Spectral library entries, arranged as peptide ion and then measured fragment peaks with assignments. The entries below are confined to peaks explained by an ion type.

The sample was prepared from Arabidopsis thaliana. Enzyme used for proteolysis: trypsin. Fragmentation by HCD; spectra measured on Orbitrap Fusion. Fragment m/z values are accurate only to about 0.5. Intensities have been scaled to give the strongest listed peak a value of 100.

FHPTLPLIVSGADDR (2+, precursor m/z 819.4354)
257.1 [19%] "a(2)"
268.1 [29%] "b(2)-NH3"
285.2 [100%] "b(2)"
290.2 [12%] "y(2)"
382.2 [4%] "b(3)"
460.3 [19%] "b(8)^2"
476.2 [3%] "y(4)"
578.3 [12%] "b(5)-H2O or y(11)^2"
596.3 [6%] "b(5)"
620.3 [5%] "y(6)"
677.5 [8%] "y(13)^2"
719.3 [9%] "y(7)"
720.3 [5%] "y(7) 13C"
746.1 [4%] "y(14)^2"
832.4 [4%] "y(8)"
1042.5 [45%] "y(10)"
1043.4 [35%] "y(10) 13C"
1155.6 [5%] "y(11)"
1256.7 [4%] "y(12)"
1257.6 [4%] "y(12) 13C"
1335.7 [4%] "y(13)-H2O"
1336.7 [6%] "y(13)-NH3"
1353.8 [81%] "y(13)"
1354.7 [77%] "y(13) 13C"
Confidence in the match: 99%

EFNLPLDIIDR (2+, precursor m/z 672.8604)
249.1 [13%] "a(2)"
259.0 [10%] "b(2)-H2O"
277.1 [8%] "b(2)"
290.2 [4%] "y(2)"
373.2 [30%] "b(3)-H2O"
391.1 [20%] "b(3)"
392.0 [6%] "b(3) 13C"
403.2 [7%] "y(3)"
421.4 [10%] "y(7)^2"
486.2 [4%] "b(4)-H2O"
498.2 [4%] "y(4)-H2O"
504.4 [3%] "b(4)"
516.4 [10%] "y(4)"
517.4 [5%] "y(4) 13C"
631.4 [7%] "y(5)"
744.5 [8%] "y(6)"
841.5 [100%] "y(7)"
842.7 [51%] "y(7) 13C"
954.5 [13%] "y(8)"
955.7 [6%] "y(8) 13C"
1068.5 [11%] "y(9)"
1069.7 [7%] "y(9) 13C"
Confidence in the match: 99%